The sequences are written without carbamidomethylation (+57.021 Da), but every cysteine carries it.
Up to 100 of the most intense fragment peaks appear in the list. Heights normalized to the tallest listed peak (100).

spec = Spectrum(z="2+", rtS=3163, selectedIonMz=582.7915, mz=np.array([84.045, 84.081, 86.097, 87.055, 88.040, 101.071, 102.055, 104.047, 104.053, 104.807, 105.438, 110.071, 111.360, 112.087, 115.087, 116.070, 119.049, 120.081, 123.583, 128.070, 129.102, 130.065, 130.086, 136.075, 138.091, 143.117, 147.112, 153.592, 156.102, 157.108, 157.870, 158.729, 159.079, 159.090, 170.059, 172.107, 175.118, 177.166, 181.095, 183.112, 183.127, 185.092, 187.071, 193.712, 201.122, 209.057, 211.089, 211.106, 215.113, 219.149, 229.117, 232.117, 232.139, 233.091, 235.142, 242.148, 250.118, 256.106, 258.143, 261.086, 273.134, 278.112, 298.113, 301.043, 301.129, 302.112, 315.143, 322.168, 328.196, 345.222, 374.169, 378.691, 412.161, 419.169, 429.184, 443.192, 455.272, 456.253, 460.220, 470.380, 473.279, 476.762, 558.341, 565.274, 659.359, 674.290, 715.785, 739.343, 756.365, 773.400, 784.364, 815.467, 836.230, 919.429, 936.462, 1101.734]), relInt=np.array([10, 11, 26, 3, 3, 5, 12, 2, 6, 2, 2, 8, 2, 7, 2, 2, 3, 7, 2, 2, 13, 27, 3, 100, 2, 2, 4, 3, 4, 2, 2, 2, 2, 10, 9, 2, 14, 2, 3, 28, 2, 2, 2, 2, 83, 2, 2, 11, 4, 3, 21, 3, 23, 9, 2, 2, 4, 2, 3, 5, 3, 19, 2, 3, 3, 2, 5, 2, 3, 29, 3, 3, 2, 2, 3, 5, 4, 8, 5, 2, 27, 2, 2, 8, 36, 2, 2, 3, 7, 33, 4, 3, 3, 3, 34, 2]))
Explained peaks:
175.118,y1 +R
232.139,y2 +G
345.222,y3 +L
473.279,y4 +Q
659.359,y5 +W
773.400,y6 +N
936.462,y7 +Y
229.117,b2 +EV
157.108,y1-18
215.113,y2-17
328.196,y3-17
455.272,y4-18
456.253,y4-17
378.691,y6-17(2+)
919.429,y7-17
460.220,y7-17(2+)
211.106,b2-18
374.169,b3-18
674.290,b5-18
102.055,a1
201.122,a2
242.148,int(QL)
250.118,int(YN-28)
273.134,int(NW-28)
278.112,int(YN)
301.129,int(NW)
315.143,int(WQ)
429.184,int(NWQ)
84.045,imm. E-18
86.097,imm. L/I
87.055,imm. N
101.071,imm. Q
112.087,imm. R-17
136.075,imm. Y
159.090,imm. W
Plausible peptides:
1. EVYNWQLGR [0.99]
Theoretical neutral mass: 1163.5724 Da
Precursor error: -3.4 ppm
Explained intensity: 69%
Backbone bonds with an ion: 7 of 8
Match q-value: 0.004
Specificity: one end was not made by the enzyme

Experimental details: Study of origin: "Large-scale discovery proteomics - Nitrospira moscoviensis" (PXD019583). Source organism: Nitrospira moscoviensis. The sample: run type: fraction series; strain: M-1; genome: NZ_CP011801.1; material: cells; medium: NOB mineral salts medium with nitrite; setting: membrane bioreactor, steady state; extract: soluble protein fraction, high pH reversed-phase fractionated; fraction: high pH fraction 4. Digestion of the proteins employed trypsin. Instrument | Q Exactive.